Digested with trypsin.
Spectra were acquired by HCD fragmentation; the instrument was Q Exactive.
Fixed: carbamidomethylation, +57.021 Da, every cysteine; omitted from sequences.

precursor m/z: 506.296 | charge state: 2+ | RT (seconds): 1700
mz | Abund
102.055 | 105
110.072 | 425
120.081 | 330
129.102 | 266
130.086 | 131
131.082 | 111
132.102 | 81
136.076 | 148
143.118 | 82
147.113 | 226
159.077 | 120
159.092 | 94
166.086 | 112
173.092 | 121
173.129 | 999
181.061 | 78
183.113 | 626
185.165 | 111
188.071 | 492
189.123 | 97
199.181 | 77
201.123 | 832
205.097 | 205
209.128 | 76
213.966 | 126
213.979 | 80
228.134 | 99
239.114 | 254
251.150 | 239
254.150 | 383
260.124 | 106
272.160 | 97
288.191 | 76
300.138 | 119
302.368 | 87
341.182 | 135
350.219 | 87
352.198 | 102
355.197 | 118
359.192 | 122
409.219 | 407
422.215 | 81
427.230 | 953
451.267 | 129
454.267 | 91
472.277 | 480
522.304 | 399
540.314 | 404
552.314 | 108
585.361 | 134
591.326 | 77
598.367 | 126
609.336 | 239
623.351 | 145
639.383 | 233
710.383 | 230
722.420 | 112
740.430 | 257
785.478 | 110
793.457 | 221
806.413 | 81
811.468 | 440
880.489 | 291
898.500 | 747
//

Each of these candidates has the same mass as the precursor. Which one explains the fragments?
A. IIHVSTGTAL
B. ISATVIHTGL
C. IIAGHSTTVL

Result: B, ISATVIHTGL. The b and y ions that match come to 3 for A, 14 for B and 3 for C.

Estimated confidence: high, 99%
Ions assigned:
  132.10 y1
  189.12 y2
  427.23 y4
  540.31 y5
  639.38 y6
  740.43 y7
  811.47 y8
  898.50 y9
  201.12 b2
  272.16 b3
  472.28 b5
  585.36 b6
  722.42 b7
  880.49 b9
  409.22 y4-H2O
  522.30 y5-H2O
  793.46 y8-H2O
  183.11 b2-H2O
  254.15 b3-H2O
  355.20 b4-H2O
  454.27 b5-H2O
  173.13 a2
  131.08 SA-CO internal
  159.08 SA internal
  173.09 AT internal
  239.11 HT internal
  251.15 IH internal
  260.12 SAT internal
  350.22 VIH internal
  352.20 IHT internal
  359.19 SATV internal
  451.27 TVIH internal
  110.07 immonium H